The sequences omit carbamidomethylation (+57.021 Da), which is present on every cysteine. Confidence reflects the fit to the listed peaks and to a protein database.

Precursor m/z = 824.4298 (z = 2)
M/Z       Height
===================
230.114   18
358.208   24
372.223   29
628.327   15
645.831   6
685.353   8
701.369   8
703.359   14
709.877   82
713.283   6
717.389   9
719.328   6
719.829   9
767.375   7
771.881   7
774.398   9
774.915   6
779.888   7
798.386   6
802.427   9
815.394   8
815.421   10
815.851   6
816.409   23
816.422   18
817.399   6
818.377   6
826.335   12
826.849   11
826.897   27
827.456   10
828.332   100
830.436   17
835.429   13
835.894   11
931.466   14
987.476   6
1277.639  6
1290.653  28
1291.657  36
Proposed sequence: TQKPYVEVETTPQK (90%)
Modified residues: none; Chemical formula: C73H118N18O25; Theoretical neutral mass: 1646.8516 Da; Error: -3.9 ppm; Order taken from the database: T1-Q2, P4-V6, E9-T11, P12-K14
Labelled peaks: 230.114 [b2+] | 358.208 [b3+] | 372.223 [y3+] | 645.831 [y11++] | 685.353 [y6-H2O+] | 701.369 [y12-NH3++] | 703.359 [y6+] | 709.877 [y12++] | 717.389 [b6+] | 802.427 [y7+] | 815.421 [p-H2O++] | 931.466 [y8+] | 1290.653 [y11+] | 1291.657 [y11+ isotope]

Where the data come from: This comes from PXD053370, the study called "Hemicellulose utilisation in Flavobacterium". The sample derives from Flavobacterium sp. F52. Recorded for this sample: strain: DSM2064 (UW101); material: whole cells; medium: minimal A medium with xyloglucan. Protease for the digest: trypsin. Measurements were performed with Orbitrap Fusion as the instrument.